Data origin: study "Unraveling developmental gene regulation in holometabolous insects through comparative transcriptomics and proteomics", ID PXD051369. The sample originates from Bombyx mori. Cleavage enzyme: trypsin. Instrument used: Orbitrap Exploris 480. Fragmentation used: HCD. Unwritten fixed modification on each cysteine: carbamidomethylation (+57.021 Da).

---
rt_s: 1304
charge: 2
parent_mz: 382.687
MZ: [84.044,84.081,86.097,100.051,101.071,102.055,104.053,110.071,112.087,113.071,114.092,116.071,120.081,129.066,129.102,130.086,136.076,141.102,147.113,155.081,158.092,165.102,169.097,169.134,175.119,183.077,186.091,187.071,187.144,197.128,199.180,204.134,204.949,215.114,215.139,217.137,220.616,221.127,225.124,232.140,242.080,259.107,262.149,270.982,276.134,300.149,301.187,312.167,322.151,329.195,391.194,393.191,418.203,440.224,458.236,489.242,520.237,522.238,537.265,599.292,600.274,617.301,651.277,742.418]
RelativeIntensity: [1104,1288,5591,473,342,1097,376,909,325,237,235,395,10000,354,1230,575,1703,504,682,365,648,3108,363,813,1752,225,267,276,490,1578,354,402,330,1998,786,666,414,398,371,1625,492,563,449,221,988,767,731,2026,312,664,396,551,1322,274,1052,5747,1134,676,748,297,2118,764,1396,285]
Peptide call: FQAGEGR
Est. probability: 0.99
Monoisotopic mass: 763.3613 Da
Cleavages seen: 5 of 6
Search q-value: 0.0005
Taxon: Bombyx mori
Residues whose order the peaks leave open: G4-E5
Matched peaks:
175.12 → y1 +R
232.14 → y2 +G
418.20 → y4 +GE
489.24 → y5 +A
617.30 → y6 +Q
276.13 → b2 +FQ
158.09 → y1-NH3
215.11 → y2-NH3
599.29 → y6-H2O
600.27 → y6-NH3
300.15 → y6-H2O++
259.11 → b2-NH3
129.07 → int(AG)
187.07 → int(GE)
84.04 → Imm-E-H2O
101.07 → Imm-Q
102.06 → Imm-E
112.09 → Imm-R-NH3
120.08 → Imm-F